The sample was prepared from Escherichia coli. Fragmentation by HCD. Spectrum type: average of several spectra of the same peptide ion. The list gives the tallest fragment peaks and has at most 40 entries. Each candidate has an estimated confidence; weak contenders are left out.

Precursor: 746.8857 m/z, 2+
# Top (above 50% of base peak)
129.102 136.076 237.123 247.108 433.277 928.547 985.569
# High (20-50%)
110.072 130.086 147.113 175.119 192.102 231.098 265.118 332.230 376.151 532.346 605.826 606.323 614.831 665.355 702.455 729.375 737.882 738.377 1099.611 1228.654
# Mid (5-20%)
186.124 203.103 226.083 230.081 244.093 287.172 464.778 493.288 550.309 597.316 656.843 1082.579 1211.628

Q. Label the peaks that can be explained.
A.
147.113,y1
332.230,y3
433.277,y4
532.346,y5
702.455,y7
928.547,y9
464.778,y9++
985.569,y10
493.288,y10++
1099.611,y11
550.309,y11++
1228.654,y12
614.831,y12++
665.355,y13++
265.118,b2
129.102,y1-H2O
130.086,y1-NH3
1082.579,y11-NH3
1211.628,y12-NH3
605.826,y12-H2O++
606.323,y12-NH3++
656.843,y13-NH3++
247.108,b2-H2O
376.151,b3-H2O
237.123,a2
737.882,prec-H2O++
738.377,prec-NH3++
186.124,internal GK
203.103,internal TE-CO
226.083,internal EN-H2O
231.098,internal TE
244.093,internal EN
287.172,internal TGK
597.316,internal PEGLVT
136.076,imm(Y)

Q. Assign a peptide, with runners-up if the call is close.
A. YTENGPEGLVTGKK 0.99

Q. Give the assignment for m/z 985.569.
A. The peak at m/z 985.569 is assigned to y10, which represents the last 10 residues (GPEGLVTGKK), charge 1+.

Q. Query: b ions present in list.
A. b2.

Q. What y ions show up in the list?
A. y1, y3, y4, y5, y7, y9, y10, y11, y12 and y13.